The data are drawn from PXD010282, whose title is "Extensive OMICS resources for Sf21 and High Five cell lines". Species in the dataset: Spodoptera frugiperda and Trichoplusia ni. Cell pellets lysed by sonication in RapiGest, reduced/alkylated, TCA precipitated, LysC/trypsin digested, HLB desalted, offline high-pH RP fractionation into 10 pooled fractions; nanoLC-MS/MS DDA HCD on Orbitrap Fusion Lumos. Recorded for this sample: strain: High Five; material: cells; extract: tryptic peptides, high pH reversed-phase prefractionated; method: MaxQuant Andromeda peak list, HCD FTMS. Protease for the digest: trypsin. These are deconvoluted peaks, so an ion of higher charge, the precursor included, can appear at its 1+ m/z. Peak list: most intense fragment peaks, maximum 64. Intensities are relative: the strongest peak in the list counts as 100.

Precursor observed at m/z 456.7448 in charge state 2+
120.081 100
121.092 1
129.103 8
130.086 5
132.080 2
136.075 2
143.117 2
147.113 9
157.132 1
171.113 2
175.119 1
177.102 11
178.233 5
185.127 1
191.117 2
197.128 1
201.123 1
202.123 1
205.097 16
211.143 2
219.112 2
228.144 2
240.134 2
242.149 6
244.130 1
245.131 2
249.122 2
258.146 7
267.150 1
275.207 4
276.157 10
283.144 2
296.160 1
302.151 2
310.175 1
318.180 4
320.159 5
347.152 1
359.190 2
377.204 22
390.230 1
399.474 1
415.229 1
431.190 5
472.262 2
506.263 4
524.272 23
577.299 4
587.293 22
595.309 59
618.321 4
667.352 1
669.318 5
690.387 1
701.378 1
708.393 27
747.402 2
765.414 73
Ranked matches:
1) FGIAFTEK [very high]
Modifications: none
Chemical formula: C44H65N9O12
Calculated monoisotopic mass: 911.4753 Da
Precursor error: -0.2 ppm
Share of listed intensity explained: 84%
Cleavages seen: 7 of 7
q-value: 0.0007
Neutral mass: 911.475 Da
Residues the ladder does not order: none
Ions assigned:
imm F	120.081
y7	765.414
y5	595.309
y6	708.393
y4	524.272
y3	377.204
b2	205.097
a2	177.102
y2	276.157
y1	147.113
y1-H2O	129.103
y2-H2O	258.146
int GIA	242.149
int AFT	320.159
y1-NH3	130.086
b3	318.180
y4-H2O	506.263
y5-H2O	577.299
int FT	249.122
int GI	171.113
int AFT-H2O	302.151
y3-H2O	359.190
y7-H2O	747.402
int AF-CO	191.117
int AF	219.112
int GI-CO	143.117
y6-H2O	690.387
int IA-CO	157.132
int IA	185.127